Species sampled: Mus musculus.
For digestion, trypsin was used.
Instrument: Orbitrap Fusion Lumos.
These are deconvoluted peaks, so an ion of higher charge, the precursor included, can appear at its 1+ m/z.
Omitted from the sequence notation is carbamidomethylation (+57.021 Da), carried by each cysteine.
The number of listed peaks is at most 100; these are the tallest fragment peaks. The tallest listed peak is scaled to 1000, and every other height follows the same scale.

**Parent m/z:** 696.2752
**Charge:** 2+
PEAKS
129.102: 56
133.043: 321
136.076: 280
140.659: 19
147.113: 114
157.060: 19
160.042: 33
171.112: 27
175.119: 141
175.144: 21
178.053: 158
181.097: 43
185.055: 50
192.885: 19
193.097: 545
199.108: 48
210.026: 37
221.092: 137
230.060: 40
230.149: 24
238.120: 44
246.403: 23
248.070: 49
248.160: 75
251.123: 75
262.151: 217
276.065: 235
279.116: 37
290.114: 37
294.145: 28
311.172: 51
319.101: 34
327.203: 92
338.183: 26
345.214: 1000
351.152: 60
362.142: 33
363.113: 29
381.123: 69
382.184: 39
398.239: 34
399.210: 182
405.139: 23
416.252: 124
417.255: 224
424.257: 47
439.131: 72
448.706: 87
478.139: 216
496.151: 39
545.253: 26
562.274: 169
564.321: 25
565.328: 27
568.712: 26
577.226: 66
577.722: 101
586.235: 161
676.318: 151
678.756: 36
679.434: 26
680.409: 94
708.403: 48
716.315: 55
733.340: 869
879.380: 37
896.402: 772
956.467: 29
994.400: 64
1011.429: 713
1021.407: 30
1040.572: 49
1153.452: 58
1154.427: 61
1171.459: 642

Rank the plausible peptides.
GYCDYGNYHSR
Assignment confidence: 99%

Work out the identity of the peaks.
- y6, 733.340
- y7, 896.402
- y8, 1011.429
- y9, 1171.459
- a2, 193.097
- Imm-C(cam), 133.043
- Imm-Y, 136.076
- int(CD), 276.065
- y2, 262.151
- b4-H2O, 478.139
- y3, 399.210
- y4, 562.274
- y9^2, 586.235
- y5, 676.318
- y1, 175.119
- b2, 221.092
- y9-NH3^2, 577.722
- y7^2, 448.706
- int(YCD), 439.131
- b3, 381.123
- y9-H2O^2, 577.226
- y8-NH3, 994.400
- y9-NH3, 1154.427
- y9-H2O, 1153.452
- y6-NH3, 716.315
- int(CD-CO), 248.070
- y3-NH3, 382.184
- b4, 496.151
- y7-NH3, 879.380
- b3-H2O, 363.113
- y4-NH3, 545.253

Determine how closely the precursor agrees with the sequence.
The calculated value is m/z 696.2753, and the resulting error is -0.1 ppm.

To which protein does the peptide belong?
RNA-binding motif protein, Y chromosome, family 9 (Rbmyf9, Q60990), residues 227 to 237 (not unique: other genes encoding it, 3).

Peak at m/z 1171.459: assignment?
At m/z 1171.459: y9, corresponding to the last 9 residues (CDYGNYHSR), charge 1+.